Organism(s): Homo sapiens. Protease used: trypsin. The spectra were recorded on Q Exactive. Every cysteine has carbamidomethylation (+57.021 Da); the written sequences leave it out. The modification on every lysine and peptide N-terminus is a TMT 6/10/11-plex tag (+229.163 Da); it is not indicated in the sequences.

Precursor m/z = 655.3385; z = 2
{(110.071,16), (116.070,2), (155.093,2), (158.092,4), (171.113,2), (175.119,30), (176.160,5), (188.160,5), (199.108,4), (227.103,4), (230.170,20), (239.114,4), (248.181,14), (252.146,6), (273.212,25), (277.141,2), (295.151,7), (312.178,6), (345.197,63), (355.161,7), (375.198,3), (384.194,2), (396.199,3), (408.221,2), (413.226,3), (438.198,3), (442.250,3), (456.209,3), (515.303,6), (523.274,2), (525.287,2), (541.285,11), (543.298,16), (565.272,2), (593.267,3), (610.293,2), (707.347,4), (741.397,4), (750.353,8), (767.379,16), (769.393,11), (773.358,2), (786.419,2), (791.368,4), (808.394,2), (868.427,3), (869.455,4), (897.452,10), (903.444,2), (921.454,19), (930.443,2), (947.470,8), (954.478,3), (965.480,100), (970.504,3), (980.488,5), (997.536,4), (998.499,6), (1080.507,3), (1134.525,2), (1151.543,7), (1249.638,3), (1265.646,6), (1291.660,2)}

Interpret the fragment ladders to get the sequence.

The 2+ precursor ion, m/z 655.3385, has neutral mass 1308.662 Da.

From a start of water plus a proton (19.018), the y ions read from the C-terminal end:
y1 175.119: +156.101 = R
y2 312.178: +137.059 = H
y3 413.226: +101.048 = T
y4 541.285: +128.059 = Q
y6 767.379: +226.094 = possibly E + P
y7 868.427: +101.048 = T
y8 965.480: +97.053 = P
From the last y ion up to MH+: 344.19 = D with the terminal +229.16

b series, reading in from the N-terminus, initial value a proton (1.007):
b1 345.197: +344.190 = D with the terminal +229.16
b2 442.250: +97.053 = P
b3 543.298: +101.048 = T
b5 769.393: +226.095 = possibly E + P
b6 897.452: +128.059 = Q
b7 998.499: +101.047 = T
The gap from the last b ion to the whole peptide (MH+, less water) is 293.16, which corresponds to possibly H + R

That gives DPT[226.095]QTHR; these steps do not settle the rest.

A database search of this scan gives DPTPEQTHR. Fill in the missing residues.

Gap 226.095 -> PE (226.095)
Calculated mass 1308.663 Da; observed 1308.662 Da.

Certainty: near certain
Labelled peaks: imm. H = 110.071 | y(1)-NH3 = 158.092 | int PT-CO = 171.113 | y(1) = 175.119 | int PT = 199.108 | int PE = 227.103 | tag ion = 230.170 | int TH = 239.114 | y(2)-NH3 = 295.151 | y(2) = 312.178 | b(1) = 345.197 | int PEQ = 355.161 | y(6)++ = 384.194 | y(3)-NH3 = 396.199 | y(3) = 413.226 | b(2) = 442.250 | int TPEQ = 456.209 | a(3) = 515.303 | y(4)-H2O = 523.274 | b(3)-H2O = 525.287 | y(4) = 541.285 | b(3) = 543.298 | int PEQTH = 593.267 | a(5) = 741.397 | y(6)-NH3 = 750.353 | y(6) = 767.379 | b(5) = 769.393 | y(7) = 868.427 | a(6) = 869.455 | b(6) = 897.452 | y(8)-H2O = 947.470 | y(8) = 965.480 | a(7) = 970.504 | b(7)-H2O = 980.488 | b(7) = 998.499